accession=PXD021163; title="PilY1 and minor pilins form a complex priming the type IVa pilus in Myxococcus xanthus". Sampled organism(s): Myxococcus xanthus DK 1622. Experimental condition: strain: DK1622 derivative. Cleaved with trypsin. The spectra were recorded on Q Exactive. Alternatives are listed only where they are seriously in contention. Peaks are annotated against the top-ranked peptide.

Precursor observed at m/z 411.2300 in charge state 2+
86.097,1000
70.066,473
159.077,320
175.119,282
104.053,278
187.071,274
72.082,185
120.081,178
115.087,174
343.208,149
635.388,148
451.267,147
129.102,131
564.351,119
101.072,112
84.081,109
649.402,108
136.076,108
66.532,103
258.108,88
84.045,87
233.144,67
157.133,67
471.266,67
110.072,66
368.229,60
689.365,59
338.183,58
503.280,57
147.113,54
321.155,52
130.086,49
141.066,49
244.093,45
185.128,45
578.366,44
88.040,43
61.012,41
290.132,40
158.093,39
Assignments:
175.119  y1 +R
338.183  y2 +Y
451.267  y3 +L
564.351  y4 +L
635.388  y5 +A
187.071  b2 +DA
258.108  b3 +A
158.093  y1-NH3
321.155  y2-NH3
88.040  a1
159.077  a2
157.133  AL-CO internal
185.128  AL internal
86.097  L/I immonium
136.076  Y immonium
Best hit: DAALLYR (very strong)
Modifications: none; Elemental formula: C37H60N10O11; Matched intensity: 50%; Backbone bonds with an ion: 5 of 6; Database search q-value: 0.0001; Source protein: 5'-3' exonuclease family protein (MXAN_0335, Q1DFG4); Location: 237-243; Organism: Myxococcus xanthus; Precursor neutral mass: 820.445 Da; Order not fixed by the main ion series: D1-A2